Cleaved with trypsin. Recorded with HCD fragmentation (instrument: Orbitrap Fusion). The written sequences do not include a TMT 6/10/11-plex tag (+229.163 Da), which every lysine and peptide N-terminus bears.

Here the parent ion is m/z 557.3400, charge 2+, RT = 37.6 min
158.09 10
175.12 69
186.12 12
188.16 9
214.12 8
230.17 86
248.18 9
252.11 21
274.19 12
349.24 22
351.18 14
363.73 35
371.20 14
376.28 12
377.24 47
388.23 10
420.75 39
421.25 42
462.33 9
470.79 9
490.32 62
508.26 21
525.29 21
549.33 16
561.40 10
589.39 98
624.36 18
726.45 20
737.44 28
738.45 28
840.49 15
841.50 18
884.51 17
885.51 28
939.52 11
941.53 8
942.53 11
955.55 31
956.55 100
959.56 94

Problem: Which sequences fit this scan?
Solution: FLVHNVR - confident

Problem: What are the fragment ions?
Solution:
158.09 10 y1-NH3
175.12 69 y1
186.12 12 NV-CO internal
188.16 9 unassigned
214.12 8 NV internal
230.17 86 cleaved tag
248.18 9 unassigned
252.11 21 HN internal
274.19 12 y2
349.24 22 a1
351.18 14 VHN internal
363.73 35 b4++
371.20 14 y3-NH3
376.28 12 unassigned
377.24 47 b1
388.23 10 y3
420.75 39 b5++
421.25 42 b5++ isotope
462.33 9 a2
470.79 9 unassigned
490.32 62 b2
508.26 21 y4-NH3
525.29 21 y4
549.33 16 unassigned
561.40 10 a3
589.39 98 b3
624.36 18 y5
726.45 20 b4
737.44 28 y6
738.45 28 unassigned
840.49 15 b5
841.50 18 unassigned
884.51 17 unassigned
885.51 28 unassigned
939.52 11 unassigned
941.53 8 unassigned
942.53 11 unassigned
955.55 31 unassigned
956.55 100 unassigned
959.56 94 unassigned

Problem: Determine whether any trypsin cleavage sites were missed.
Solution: The peptide contains none.

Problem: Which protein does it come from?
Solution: Large ribosomal subunit protein eL32 (RpL32, P04359), residues 76 to 82; it is shared, with other genes numbering 1.

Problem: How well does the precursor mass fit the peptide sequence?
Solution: -0.3 ppm, based on a calculated m/z of 557.3402.

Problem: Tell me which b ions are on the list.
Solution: b1, b2, b3, b4 and b5.